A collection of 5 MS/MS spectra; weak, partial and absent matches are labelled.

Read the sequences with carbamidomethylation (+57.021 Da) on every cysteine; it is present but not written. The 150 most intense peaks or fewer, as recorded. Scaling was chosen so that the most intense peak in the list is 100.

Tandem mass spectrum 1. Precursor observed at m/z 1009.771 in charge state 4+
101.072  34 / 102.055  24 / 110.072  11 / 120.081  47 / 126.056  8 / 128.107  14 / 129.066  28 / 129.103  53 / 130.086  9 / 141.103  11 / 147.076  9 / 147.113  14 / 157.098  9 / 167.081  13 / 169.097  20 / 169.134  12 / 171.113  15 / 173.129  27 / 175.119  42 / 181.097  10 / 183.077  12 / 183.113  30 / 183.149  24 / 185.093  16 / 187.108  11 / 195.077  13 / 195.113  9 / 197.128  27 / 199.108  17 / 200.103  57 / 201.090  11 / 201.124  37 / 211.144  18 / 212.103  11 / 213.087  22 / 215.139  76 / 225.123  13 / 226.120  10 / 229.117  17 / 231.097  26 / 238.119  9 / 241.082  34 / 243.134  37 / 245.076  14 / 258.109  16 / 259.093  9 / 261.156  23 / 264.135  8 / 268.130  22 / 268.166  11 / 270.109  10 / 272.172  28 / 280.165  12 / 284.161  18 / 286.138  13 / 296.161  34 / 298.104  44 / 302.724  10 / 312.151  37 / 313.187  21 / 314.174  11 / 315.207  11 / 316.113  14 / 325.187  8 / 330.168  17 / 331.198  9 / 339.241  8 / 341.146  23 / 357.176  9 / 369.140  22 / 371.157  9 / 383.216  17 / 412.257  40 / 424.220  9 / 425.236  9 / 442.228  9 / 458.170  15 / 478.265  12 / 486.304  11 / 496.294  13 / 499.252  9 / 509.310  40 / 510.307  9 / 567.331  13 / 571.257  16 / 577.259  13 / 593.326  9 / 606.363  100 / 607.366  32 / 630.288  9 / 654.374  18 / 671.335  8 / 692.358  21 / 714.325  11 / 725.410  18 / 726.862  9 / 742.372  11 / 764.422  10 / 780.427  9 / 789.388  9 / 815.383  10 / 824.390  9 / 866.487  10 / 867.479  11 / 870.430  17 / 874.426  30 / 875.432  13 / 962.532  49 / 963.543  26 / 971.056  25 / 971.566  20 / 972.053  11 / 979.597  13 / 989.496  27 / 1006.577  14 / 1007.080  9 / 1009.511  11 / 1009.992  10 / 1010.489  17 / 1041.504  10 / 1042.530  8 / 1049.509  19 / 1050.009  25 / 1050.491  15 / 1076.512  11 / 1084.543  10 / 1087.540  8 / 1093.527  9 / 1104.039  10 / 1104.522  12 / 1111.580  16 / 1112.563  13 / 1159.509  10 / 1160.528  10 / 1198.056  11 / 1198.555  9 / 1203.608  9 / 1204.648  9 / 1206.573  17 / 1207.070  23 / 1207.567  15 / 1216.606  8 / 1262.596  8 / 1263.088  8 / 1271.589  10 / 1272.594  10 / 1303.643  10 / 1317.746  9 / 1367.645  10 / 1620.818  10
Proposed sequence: VTETESARPIS(+79.97)SGGVEDEVAPTSPIKLEIPTSAPPPPAK selected as M+1
Assignment confidence: tentative
Not ruled out: VTETESARPISS(+79.97)GGVEDEVAPTSPIKLEIPTSAPPPPAK selected as M+1 (speculative)
Taxon: Neurospora crassa
Explained peaks (first sequence): 102.055: imm. E; 129.103: y1-H2O; 130.086: y1-NH3; 147.113: y1; 173.129: a2; 183.113: b2-H2O; 201.124: b2; 268.130: internal-GVE-H2O; 268.166: internal-VAP; 286.138: internal-GVE; 315.207: y3; 330.168: b3; 339.241: internal-PIK; 357.176: internal-APTS; 412.257: y4; 509.310: y5; 606.363: y6; 607.366: y6 isotope; 874.426: b8; 875.432: b8 isotope; 962.532: y10; 963.543: y10 isotope; 971.056: y19(2+); 971.566: y19(2+) isotope; 1006.577: y20(2+); 1007.080: y20(2+) isotope; 1009.511: prec(4+); 1204.648: y12; 1317.746: y13

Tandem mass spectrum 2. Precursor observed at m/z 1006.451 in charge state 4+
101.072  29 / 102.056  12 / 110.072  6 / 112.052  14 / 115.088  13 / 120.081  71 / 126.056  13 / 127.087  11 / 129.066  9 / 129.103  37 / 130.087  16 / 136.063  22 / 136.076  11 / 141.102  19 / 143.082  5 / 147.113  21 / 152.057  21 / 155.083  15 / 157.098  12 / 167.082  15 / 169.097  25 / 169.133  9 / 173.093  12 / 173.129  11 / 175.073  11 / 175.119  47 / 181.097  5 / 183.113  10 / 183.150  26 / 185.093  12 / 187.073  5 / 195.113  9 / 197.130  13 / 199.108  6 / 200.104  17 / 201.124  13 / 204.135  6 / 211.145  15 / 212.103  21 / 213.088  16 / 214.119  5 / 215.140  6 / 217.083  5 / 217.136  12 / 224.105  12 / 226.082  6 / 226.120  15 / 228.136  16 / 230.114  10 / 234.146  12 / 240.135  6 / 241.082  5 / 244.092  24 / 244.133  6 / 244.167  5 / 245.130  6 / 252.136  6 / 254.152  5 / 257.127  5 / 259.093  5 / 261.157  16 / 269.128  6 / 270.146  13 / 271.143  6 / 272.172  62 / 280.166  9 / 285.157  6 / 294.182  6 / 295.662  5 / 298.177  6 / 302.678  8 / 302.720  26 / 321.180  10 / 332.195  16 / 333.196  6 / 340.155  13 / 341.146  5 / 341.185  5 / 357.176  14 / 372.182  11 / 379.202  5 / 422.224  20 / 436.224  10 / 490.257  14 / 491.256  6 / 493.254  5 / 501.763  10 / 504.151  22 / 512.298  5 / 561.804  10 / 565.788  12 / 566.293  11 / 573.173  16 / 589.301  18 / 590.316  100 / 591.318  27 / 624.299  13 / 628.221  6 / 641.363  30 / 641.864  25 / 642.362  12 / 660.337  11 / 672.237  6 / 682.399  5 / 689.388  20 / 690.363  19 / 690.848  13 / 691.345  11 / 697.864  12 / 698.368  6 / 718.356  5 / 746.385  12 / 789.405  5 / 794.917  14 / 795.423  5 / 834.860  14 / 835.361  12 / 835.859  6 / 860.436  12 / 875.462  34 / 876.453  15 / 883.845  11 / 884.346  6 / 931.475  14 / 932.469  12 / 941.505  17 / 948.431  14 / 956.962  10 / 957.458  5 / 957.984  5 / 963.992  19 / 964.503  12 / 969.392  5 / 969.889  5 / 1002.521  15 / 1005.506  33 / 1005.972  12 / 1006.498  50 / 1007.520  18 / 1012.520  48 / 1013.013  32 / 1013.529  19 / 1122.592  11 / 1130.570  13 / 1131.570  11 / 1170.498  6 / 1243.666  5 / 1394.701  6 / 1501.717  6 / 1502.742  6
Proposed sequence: AGQNPHLAAAAQLEEPLTEDDM(+15.99)GTQTET(+79.97)MGEVPATSSK selected as M+1
Assignment confidence: speculative
Not ruled out: AGQNPHLAAAAQLEEPLTEDDM(+15.99)GTQT(+79.97)ETMGEVPATSSK selected as M+1 (speculative); AGQNPHLAAAAQLEEPLT(+79.97)EDDMGTQTETM(+15.99)GEVPATSSK selected as M+1 (speculative); AGQNPHLAAAAQLEEPLT(+79.97)EDDM(+15.99)GTQTETMGEVPATSSK selected as M+1 (speculative)
Explained peaks (first sequence): 101.072: a2; 102.056: imm. E; 110.072: imm. H; 129.066: b2; 129.103: y1-H2O; 130.087: y1-NH3; 147.113: y1; 214.119: internal-AAA; 234.146: y2; 252.136: internal-PAT-H2O; 257.127: b3; 270.146: internal-PAT; 271.143: internal-AAQ; 285.157: internal-AAAA; 295.662: y6(2+); 321.180: y3; 357.176: internal-PATS; 422.224: y4; 493.254: y5; 501.763: b11(2+); 565.788: b12(2+); 566.293: b12(2+) isotope; 590.316: y6; 591.318: y6 isotope; 689.388: y7; 718.356: b7; 789.405: b8; 860.436: b9; 875.462: y9; 931.475: b10; 1002.521: b11; 1130.570: b12; 1131.570: b12 isotope; 1170.498: y11-NH3; 1243.666: b13; 1501.717: b15

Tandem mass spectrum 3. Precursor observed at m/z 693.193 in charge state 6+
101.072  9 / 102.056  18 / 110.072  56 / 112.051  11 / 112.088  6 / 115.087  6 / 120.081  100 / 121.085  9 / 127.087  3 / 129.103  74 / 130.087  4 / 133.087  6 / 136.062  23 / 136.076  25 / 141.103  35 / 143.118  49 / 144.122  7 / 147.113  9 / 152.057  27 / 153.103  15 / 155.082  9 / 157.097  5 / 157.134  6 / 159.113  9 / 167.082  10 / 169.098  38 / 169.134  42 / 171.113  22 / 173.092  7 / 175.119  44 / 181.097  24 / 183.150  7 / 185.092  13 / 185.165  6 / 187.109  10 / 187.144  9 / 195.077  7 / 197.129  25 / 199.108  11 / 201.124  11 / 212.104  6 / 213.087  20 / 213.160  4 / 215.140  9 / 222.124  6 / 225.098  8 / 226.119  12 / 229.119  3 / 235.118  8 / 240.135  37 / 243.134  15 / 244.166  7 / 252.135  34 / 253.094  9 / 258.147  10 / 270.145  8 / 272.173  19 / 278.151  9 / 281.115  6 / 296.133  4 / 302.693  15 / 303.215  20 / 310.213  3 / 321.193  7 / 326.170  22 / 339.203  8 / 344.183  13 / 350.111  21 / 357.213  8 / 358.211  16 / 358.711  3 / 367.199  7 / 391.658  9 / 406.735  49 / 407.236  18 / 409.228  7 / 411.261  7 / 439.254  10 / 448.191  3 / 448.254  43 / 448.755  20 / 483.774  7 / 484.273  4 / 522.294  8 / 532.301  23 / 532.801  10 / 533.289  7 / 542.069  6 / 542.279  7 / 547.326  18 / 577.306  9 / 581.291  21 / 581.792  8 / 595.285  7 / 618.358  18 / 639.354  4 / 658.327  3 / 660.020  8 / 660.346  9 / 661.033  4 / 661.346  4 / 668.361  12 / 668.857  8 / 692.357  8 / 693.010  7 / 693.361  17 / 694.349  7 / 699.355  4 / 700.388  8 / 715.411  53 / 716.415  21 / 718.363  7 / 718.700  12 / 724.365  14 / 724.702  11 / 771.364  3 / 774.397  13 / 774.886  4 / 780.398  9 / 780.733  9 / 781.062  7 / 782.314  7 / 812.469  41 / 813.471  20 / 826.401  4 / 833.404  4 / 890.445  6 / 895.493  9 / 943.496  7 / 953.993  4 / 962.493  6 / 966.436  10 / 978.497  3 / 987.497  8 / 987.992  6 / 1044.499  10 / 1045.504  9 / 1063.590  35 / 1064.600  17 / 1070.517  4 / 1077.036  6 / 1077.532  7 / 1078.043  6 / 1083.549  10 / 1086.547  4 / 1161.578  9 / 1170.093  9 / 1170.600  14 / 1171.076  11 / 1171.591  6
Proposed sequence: EKVDLFVHDPSEPAISHAPTPAPVIETIPAT(+79.97)PPASSVVR selected as M+2
Assignment confidence: good
Not ruled out: n/a
Intensity explained: 49%
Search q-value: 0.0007
Taxon: Neurospora crassa
Explained peaks: 102.056: a1; 110.072: imm. H; 112.088: imm. R-NH3; 120.081: imm. F; 121.085: imm. F isotope; 175.119: y1; 240.135: b2-H2O; 252.135: internal-APT-H2O; 258.147: b2; 270.145: internal-APT; 310.213: internal-PVI; 326.170: internal-IET-H2O; 339.203: b3-H2O; 344.183: internal-IET; 350.111: internal-PAT(+79.97); 357.213: b3; 358.211: y7(2+); 358.711: y7(2+) isotope; 367.199: internal-APTP; 406.735: y8(2+); 407.236: y8(2+) isotope; 439.254: internal-PVIE; 448.254: y9-H3PO4(2+); 448.755: y9-H3PO4(2+) isotope; 483.774: y10-H3PO4(2+); 484.273: y10-H3PO4(2+) isotope; 532.301: y11-H3PO4(2+); 532.801: y11-H3PO4(2+) isotope; 542.279: b9(2+); 547.326: y5; 581.291: y11(2+); 581.792: y11(2+) isotope; 618.358: y6; 639.354: y13-H3PO4(2+); 658.327: b18(3+); 715.411: y7; 716.415: y7 isotope; 724.365: b20(3+); 724.702: b20(3+) isotope; 780.398: b22(3+); 780.733: b22(3+) isotope; 781.062: b22(3+) 2nd isotope; 812.469: y8; 813.471: y8 isotope; 895.493: y9-H3PO4; 962.493: y28(3+); 978.497: b18-NH3(2+); 1063.590: y11-H3PO4; 1064.600: y11-H3PO4 isotope; 1077.036: b20-H2O(2+); 1077.532: b20-H2O(2+) isotope; 1078.043: b20-H2O(2+) 2nd isotope; 1083.549: b9; 1161.578: y11; 1170.093: b22(2+); 1170.600: b22(2+) isotope

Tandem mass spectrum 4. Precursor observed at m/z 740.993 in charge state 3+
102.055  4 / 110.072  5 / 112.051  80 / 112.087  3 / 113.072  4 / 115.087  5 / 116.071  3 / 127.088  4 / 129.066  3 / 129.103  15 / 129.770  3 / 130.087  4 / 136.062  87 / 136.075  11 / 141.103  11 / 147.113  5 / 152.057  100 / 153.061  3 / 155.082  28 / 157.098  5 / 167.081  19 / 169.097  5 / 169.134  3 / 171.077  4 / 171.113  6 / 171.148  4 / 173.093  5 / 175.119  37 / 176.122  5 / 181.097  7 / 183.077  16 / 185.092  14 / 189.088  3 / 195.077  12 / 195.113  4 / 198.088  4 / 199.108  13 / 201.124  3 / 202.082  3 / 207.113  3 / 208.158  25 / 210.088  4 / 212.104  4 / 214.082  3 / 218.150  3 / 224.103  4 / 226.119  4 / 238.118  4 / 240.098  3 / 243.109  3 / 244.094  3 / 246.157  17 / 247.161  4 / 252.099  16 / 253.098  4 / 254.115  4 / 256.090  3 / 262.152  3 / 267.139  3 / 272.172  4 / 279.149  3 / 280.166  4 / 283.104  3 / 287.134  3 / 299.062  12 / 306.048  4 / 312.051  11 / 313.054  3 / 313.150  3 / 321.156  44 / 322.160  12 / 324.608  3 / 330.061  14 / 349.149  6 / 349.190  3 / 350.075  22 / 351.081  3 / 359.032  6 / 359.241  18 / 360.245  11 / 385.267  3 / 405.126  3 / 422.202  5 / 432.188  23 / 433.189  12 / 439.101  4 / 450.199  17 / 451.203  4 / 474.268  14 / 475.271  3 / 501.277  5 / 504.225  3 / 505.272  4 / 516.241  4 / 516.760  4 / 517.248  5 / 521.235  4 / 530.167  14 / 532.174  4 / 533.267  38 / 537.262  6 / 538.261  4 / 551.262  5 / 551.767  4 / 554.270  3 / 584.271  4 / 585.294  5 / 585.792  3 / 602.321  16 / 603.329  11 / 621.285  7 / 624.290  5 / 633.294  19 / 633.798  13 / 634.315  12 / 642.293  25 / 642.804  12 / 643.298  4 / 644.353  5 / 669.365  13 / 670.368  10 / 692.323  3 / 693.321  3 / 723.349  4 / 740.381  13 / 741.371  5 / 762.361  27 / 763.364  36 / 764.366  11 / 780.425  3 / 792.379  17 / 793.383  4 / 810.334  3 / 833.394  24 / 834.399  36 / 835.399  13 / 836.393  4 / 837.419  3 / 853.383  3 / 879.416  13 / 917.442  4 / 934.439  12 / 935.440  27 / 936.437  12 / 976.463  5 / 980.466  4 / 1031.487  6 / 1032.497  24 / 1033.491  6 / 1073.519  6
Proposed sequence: GSSVS(+79.97)PSPSISSSTSGTTPSSSR selected as M+1
Assignment confidence: tentative
Not ruled out: GSSVSPS(+79.97)PSISSSTSGTTPSSSR selected as M+1 (speculative); GSS(+79.97)VSPSPSISSSTSGTTPSSSR selected as M+1 (speculative)
Explained peaks (first sequence): 112.087: imm. R-NH3; 175.119: y1; 176.122: y1 isotope; 214.082: b3-H2O; 262.152: y2; 267.139: y5(2+); 313.150: b4-H2O; 516.241: y5-NH3; 517.248: y5-NH3 isotope; 533.267: y5; 584.271: b7-H3PO4; 621.285: y13(2+); 634.315: y6; 792.379: y8; 793.383: y8 isotope; 879.416: y9; 980.466: y10

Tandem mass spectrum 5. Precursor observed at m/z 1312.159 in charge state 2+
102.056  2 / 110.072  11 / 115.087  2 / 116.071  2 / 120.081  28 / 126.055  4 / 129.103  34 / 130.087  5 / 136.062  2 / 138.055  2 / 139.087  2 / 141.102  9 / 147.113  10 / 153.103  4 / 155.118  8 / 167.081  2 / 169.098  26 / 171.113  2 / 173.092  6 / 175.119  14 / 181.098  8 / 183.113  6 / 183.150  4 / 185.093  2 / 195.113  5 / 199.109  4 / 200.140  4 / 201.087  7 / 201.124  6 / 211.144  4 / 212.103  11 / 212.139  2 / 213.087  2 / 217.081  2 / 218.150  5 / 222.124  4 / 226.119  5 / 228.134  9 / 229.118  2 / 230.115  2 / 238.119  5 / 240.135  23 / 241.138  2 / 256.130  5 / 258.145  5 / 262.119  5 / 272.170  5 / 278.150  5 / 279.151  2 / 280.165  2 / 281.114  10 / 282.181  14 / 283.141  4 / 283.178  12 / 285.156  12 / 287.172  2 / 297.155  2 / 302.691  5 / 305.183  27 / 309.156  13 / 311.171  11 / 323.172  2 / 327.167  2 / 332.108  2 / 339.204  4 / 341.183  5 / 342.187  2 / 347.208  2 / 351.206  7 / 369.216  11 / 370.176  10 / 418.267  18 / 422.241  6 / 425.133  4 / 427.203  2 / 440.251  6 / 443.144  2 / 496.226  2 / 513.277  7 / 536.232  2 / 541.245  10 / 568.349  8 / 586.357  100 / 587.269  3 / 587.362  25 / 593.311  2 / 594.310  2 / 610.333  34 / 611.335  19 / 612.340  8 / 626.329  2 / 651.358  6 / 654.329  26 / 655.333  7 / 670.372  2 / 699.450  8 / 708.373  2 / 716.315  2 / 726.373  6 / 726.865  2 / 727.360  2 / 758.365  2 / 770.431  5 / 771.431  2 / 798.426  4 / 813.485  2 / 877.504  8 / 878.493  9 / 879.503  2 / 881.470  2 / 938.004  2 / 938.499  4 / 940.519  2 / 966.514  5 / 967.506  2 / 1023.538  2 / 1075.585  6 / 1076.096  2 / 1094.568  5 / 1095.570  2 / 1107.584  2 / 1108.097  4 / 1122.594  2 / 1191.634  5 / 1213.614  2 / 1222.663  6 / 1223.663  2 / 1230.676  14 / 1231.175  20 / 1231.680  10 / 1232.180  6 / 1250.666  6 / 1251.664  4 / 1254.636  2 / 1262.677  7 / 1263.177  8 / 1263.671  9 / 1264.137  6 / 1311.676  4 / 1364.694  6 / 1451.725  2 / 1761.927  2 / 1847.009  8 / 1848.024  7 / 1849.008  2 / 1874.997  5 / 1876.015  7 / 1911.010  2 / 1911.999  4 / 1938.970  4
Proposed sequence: AGT(+79.97)VPSRFPAGAGVNSM(+15.99)LNIPALSAK selected as M+1
Assignment confidence: tentative
Not ruled out: AGTVPS(+79.97)RFPAGAGVNSM(+15.99)LNIPALSAK selected as M+1 (tentative)
Taxon: Neurospora crassa
Explained peaks (first sequence): 120.081: imm. F; 129.103: y1-H2O; 130.087: y1-NH3; 147.113: y1; 200.140: y2-H2O; 201.124: y2-NH3; 212.103: b3-H3PO4; 218.150: y2; 226.119: internal-PAG; 228.134: internal-AGV; 282.181: internal-IPA; 285.156: internal-GAGV; 287.172: y3-H2O; 297.155: internal-PAGA; 305.183: y3; 311.171: b4-H3PO4; 369.216: internal-PALS; 418.267: y4; 440.251: internal-PALSA; 568.349: y6-H2O; 586.357: y6; 587.362: y6 isotope; 651.358: b7-H3PO4; 726.373: b16-H3PO4(2+); 798.426: b8-H3PO4; 813.485: y8; 966.514: b10-H3PO4; 1023.538: b11-H3PO4; 1075.585: y22-CH4SO(2+); 1076.096: y22-CH4SO(2+) isotope; 1094.568: b12-H3PO4; 1095.570: b12-H3PO4 isotope; 1107.584: y22(2+); 1250.666: b14-H3PO4; 1251.664: b14-H3PO4 isotope; 1262.677: prec-H3PO4(2+); 1263.177: prec-H3PO4(2+) isotope; 1263.671: prec-H3PO4(2+) 2nd isotope

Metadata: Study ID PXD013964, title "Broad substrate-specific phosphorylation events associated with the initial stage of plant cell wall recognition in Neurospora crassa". The biological source of the sample is Neurospora crassa. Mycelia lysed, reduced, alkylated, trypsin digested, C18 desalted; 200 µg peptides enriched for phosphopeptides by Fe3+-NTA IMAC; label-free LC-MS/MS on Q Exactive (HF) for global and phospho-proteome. Digest: trypsin.